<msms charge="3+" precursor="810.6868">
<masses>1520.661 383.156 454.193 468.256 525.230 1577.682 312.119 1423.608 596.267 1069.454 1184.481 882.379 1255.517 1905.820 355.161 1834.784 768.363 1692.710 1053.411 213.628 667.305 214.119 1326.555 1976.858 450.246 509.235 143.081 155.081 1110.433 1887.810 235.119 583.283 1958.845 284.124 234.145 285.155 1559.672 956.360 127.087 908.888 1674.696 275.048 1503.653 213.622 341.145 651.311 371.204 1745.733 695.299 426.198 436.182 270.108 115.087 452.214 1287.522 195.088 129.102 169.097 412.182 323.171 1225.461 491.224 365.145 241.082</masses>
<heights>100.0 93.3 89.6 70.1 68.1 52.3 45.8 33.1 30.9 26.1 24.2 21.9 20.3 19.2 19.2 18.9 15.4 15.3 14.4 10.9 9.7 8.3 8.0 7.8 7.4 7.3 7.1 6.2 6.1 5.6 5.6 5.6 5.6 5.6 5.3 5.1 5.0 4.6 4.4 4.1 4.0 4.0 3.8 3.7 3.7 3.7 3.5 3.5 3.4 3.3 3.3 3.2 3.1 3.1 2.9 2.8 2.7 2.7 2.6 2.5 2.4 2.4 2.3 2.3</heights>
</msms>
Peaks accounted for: int(AA-CO) (115.09) | y1-H2O (129.10) | int(AA) (143.08) | a2 (155.08) | int(PA) (169.10) | int(AAA) (214.12) | y2 (234.15) | int(PH) (235.12) | int(Q[Ammonia-loss]E) (241.08) | int(DGP) (270.11) | a3 (284.12) | int(AAAA) (285.16) | b3 (312.12) | int(GPPA) (323.17) | int(QDP) (341.15) | a4 (355.16) | b4-H2O (365.15) | y3 (371.20) | b4 (383.16) | int(PAADG) (412.18) | a5 (426.20) | b5-H2O (436.18) | y4-H2O (450.25) | int(PPAAD) (452.21) | b5 (454.19) | y4 (468.26) | int(PPAADG) (509.24) | b6 (525.23) | y5 (583.28) | b7 (596.27) | b8 (667.31) | y7 (768.36) | y18++ (882.38) | y19-H2O++ (908.89) | y10 (1069.45) | y11 (1184.48) | y12 (1255.52) | y13 (1326.56) | y14 (1423.61) | y15 (1520.66) | y16-H2O (1559.67) | y16 (1577.68) | y17-H2O (1674.70) | y17 (1692.71) | y18-H2O (1745.73) | y19 (1834.78) | y20-H2O (1887.81) | y20 (1905.82) | y21-H2O (1958.85) | y21 (1976.86)
First choice: AQ[Ammonia-loss]EAAAAAADGPPAADGEDGQDPHSK
Match confidence: likely
Neutral mass: 2429.039 Da

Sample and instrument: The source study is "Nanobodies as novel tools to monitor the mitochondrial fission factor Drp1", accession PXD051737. The sample analysed here came from Homo sapiens. The sample: strain: HEK293; material: cell lysate pull-down (bound fraction); extract: nanotrap immunoprecipitation. Protein digestion was performed with trypsin. The instrument in this experiment was Q Exactive HF. Fragment peaks have been charge-reduced to 1+ wherever their charge could be determined.